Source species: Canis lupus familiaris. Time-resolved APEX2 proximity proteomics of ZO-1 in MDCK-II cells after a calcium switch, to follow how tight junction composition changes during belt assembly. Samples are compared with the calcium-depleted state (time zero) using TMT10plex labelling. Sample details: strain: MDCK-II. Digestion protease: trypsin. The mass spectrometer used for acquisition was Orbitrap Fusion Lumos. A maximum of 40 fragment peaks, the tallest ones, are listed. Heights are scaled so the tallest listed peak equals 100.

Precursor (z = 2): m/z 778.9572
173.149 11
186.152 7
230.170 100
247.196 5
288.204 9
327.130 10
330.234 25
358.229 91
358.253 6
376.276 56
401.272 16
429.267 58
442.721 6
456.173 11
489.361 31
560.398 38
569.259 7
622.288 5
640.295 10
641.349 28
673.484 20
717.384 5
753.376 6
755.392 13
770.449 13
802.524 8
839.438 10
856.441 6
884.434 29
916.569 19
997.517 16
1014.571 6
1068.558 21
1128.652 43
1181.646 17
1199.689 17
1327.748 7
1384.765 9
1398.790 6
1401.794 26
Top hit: (+229.16)-QAPDNELAIK(+229.16) - high
Modifications: a TMT 6/10/11-plex tag on the N-terminus and a TMT 6/10/11-plex tag on K10 | Elemental formula: C63[13C]8H119N15[15N]2O21 | Error: +1.5 ppm | Protein: Cell growth-regulating nucleolar protein (LOC606831, A0A8C0SSF9) | Position in protein: 322-331 | Observed mass: 1555.900 Da
Peak assignments:
173.149 11 ?
186.152 7 ?
230.170 100 cleaved tag
247.196 5 ?
288.204 9 ?
327.130 10 internal PDN
330.234 25 a1+
358.229 91 b1+
358.253 6 ?
376.276 56 y1+
401.272 16 a2+
429.267 58 b2+
442.721 6 ?
456.173 11 internal PDNE
489.361 31 y2+
560.398 38 y3+
569.259 7 internal PDNEL
622.288 5 ?
640.295 10 internal PDNELA
641.349 28 b4+
673.484 20 y4+
717.384 5 ?
753.376 6 ?
755.392 13 b5+
770.449 13 precursor-NH3++
802.524 8 y5+
839.438 10 ?
856.441 6 a6+
884.434 29 b6+
916.569 19 y6+
997.517 16 b7+
1014.571 6 y7-NH3+
1068.558 21 b8+
1128.652 43 y8+
1181.646 17 b9+
1199.689 17 y9+
1327.748 7 ?
1384.765 9 ?
1398.790 6 ?
1401.794 26 ?